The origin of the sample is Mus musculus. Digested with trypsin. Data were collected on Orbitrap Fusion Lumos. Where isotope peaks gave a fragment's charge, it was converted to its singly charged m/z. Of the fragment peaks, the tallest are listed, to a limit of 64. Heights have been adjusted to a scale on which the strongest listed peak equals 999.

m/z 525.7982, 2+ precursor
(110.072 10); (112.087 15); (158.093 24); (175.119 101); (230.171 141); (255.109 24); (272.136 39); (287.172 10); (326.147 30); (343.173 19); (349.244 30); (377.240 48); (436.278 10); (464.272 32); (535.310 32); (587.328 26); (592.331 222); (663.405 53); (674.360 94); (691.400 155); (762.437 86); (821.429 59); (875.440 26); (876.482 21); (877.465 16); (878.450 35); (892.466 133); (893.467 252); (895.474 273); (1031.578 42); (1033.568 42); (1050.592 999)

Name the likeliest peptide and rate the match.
{"[TMT6plex]-FSAGVANR": 0.99}

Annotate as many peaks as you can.
- p, 1050.592
- b4, 592.331
- b5, 691.400
- cleaved tag, 230.171
- y1, 175.119
- y7, 674.360
- b6, 762.437
- a5, 663.405
- b1, 377.240
- y2-NH3, 272.136
- b3, 535.310
- b2, 464.272
- a1, 349.244
- y6, 587.328
- y1-NH3, 158.093
- b7, 876.482
- y3-NH3, 343.173
- immonium R-NH3, 112.087
- a2, 436.278

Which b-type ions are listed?
b1, b2, b3, b4, b5, b6 and b7.

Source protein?
Glutamine synthetase (Glul, P15105), residues 312 to 319.

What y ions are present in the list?
y1, y6 and y7.